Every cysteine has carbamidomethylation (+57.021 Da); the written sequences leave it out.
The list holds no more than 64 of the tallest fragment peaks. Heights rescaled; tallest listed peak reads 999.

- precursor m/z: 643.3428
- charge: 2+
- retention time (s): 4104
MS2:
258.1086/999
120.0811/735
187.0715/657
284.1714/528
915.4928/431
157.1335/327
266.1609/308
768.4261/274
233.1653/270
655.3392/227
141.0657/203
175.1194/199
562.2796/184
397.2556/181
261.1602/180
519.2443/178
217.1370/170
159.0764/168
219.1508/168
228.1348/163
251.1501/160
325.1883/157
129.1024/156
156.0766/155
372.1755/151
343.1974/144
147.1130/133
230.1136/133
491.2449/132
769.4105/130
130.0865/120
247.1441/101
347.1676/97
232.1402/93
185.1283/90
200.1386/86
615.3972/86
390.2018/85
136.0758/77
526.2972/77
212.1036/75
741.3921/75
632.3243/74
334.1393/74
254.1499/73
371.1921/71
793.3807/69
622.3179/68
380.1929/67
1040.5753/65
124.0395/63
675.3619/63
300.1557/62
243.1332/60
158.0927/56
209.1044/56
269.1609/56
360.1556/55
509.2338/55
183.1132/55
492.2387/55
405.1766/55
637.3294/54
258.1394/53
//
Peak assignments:
258.1086: b3
120.0811: immonium F
187.0715: b2
284.1714: y2
915.4928: y7
157.1335: int(AI-CO)
266.1609: y2-H2O
768.4261: y6
233.1653: int(IF-CO)
655.3392: y5
397.2556: y3
261.1602: int(IF)
519.2443: int(FIEE)
159.0764: a2
251.1501: int(LH)
129.1024: y1-H2O
372.1755: int(IEE)
343.1974: a4
147.1130: y1
230.1136: a3
130.0865: y1-NH3
185.1283: int(AI)
390.2018: int(FIE)
526.2972: y4
371.1921: b4
380.1929: int(ELH)
300.1557: int(DAI)
243.1332: int(IE)
509.2338: int(EELH)
637.3294: y5-H2O
Candidate sequences: {"ADAIFIEELHK": "99%"}
Modifications: none
Molecular formula: C59H92N14O18
Theoretical neutral mass: 1284.6714 Da
Error: -0.3 ppm
Share of listed intensity explained: 68%
Bonds covered: 9 of 10
Organism: Proteus mirabilis

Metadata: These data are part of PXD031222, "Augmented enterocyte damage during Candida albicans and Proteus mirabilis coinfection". The study covers Candida albicans and Proteus mirabilis HI4320. Conditions of this sample: strain: HI4320; medium: KBM cell culture medium; treatment: none (unconditioned medium); time: 5 h. Digestion: trypsin. Data acquired on Q Exactive HF.